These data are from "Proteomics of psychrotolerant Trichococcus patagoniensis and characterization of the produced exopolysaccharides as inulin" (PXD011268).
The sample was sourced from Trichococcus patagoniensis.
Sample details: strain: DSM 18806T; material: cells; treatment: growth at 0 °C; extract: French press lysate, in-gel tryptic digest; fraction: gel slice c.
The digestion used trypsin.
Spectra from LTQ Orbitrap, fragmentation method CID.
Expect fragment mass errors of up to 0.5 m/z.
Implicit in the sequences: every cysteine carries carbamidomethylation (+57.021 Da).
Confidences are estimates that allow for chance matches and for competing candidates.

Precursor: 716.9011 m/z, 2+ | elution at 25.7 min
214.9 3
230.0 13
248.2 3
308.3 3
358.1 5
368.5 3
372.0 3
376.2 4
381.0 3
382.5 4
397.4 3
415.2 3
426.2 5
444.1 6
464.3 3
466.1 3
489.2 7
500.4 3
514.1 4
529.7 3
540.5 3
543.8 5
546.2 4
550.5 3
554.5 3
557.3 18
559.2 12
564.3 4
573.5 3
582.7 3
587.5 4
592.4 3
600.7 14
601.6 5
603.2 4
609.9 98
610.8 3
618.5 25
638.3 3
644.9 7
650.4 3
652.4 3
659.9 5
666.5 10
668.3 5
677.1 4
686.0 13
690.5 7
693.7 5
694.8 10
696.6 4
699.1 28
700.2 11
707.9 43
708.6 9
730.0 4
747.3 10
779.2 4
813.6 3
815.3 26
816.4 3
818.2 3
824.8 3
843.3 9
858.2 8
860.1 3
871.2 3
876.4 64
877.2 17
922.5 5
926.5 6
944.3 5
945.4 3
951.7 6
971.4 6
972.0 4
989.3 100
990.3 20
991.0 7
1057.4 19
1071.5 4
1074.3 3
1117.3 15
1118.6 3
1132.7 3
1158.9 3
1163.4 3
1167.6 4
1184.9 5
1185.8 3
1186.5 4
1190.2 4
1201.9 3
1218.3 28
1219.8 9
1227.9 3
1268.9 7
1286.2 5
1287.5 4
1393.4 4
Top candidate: TITKLEEELQTK (confidence 0.99)
PTMs: none; Molecular formula: C62H109N15O23; Error: +3.9 ppm; Matched intensity: 67%; Bonds covered: 10 of 11; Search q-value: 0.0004; Precursor neutral mass: 1431.788 Da; Residues whose order the peaks leave open: T11-K12
Peak annotations:
989.3  y8
609.9  y10^2+
876.4  y7
707.9  parent-H2O^2+
1218.3  y10
815.3  b7
618.5  y5
990.3  y8 13C
1057.4  b9
557.3  b5
877.2  y7 13C
1117.3  y9
600.7  y10-H2O^2+
686.0  b6
230.0  y2-H2O
559.2  y9^2+
666.5  y11^2+
747.3  y6
708.6  parent-NH3^2+
858.2  y7-H2O
489.2  y4
444.1  b4
971.4  y8-H2O
944.3  b8
358.1  y3-H2O
426.2  b4-H2O
668.3  b6-H2O
376.2  y3
248.2  y2
945.4  b8 13C
816.4  b7 13C
214.9  b2